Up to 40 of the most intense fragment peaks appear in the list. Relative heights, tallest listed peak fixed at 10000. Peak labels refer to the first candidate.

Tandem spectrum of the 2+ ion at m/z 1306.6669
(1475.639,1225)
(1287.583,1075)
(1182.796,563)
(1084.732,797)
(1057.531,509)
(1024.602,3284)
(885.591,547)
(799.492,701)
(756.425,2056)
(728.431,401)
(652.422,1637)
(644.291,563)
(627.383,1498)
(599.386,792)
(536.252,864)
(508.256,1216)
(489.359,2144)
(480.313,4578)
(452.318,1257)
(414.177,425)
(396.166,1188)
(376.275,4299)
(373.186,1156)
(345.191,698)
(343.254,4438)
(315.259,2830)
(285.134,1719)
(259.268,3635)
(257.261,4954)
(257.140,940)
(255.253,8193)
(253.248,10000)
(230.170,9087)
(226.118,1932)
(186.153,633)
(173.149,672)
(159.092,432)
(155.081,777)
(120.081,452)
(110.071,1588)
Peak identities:
ion	m/z
y1 +K[TMT6plex]	376.28
y2 +I	489.36
y3 +Y	652.42
y4 +F	799.49
y7 +PGA	1024.60
b1 +[TMT6plex]-I	343.25
b2 +H	480.31
b3 +F	627.38
b4 +E	756.43
b6 +WD	1057.53
b8 +DD	1287.58
b10 +MG	1475.64
a1	315.26
a2	452.32
a3	599.39
a4	728.43
PG internal	155.08
PGA internal	226.12
HF-CO internal	257.14
HF internal	285.13
PGAF internal	373.19
HFE-H2O internal	396.17
HFE internal	414.18
PGAFY internal	536.25
imm(H)	110.07
imm(F)	120.08
imm(W)	159.09
tag ion	230.17
Rank 1: [TMT6plex]-IHFEWDDDMGIPGAFYIK[TMT6plex] (99%)
Formula: C118[13C]8H180N24[15N]2O32S
Calculated monoisotopic mass: 2611.3187 Da
Error: +0.2 ppm
Intensity explained: 62%
Cleavages seen: 12 of 17
Measured neutral mass: 2611.319 Da
Order not fixed by the main ion series: W5-D6, M9-G10, P12-A14

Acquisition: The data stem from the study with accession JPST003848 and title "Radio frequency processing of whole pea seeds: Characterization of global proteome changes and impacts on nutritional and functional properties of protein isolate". Sample from Lathyrus oleraceus subsp. oleraceus. Sample conditions: material: seed protein isolate. The enzyme used for digestion was trypsin. Measured on Q Exactive.